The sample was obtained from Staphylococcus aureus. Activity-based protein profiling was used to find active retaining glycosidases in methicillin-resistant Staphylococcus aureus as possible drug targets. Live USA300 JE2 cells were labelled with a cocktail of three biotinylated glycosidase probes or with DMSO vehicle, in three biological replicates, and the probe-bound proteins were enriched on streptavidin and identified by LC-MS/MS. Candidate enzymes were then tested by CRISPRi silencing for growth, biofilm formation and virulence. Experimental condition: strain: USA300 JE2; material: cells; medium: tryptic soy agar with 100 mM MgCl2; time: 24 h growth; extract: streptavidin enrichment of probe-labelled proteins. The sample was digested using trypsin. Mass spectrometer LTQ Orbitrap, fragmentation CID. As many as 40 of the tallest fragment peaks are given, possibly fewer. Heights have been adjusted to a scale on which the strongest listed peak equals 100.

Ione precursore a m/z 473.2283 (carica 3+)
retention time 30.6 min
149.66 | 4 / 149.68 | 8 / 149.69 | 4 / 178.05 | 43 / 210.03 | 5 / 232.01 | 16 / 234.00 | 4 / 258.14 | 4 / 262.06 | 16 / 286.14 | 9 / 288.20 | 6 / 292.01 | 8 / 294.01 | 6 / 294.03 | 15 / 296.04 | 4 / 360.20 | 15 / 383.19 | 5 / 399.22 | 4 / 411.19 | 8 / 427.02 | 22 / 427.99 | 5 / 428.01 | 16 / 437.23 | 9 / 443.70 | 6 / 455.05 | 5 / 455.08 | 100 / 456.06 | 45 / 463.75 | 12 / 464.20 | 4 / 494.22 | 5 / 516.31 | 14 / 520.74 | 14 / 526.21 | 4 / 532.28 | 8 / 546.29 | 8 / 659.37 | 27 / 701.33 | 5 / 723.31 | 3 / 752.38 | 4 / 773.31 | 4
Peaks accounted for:
360.20: y3 +GQR
532.28: y5 +TA
773.31: b6
Top candidate: NEDWEVITAGQR (prob. 90%)
Modifications: none; Elemental formula: C60H92N18O22; Explained intensity: 5%; Cleavages seen: 3 of 11; Source protein: Probable malate:quinone oxidoreductase 1 (mqo1, P65421); Location: 385-396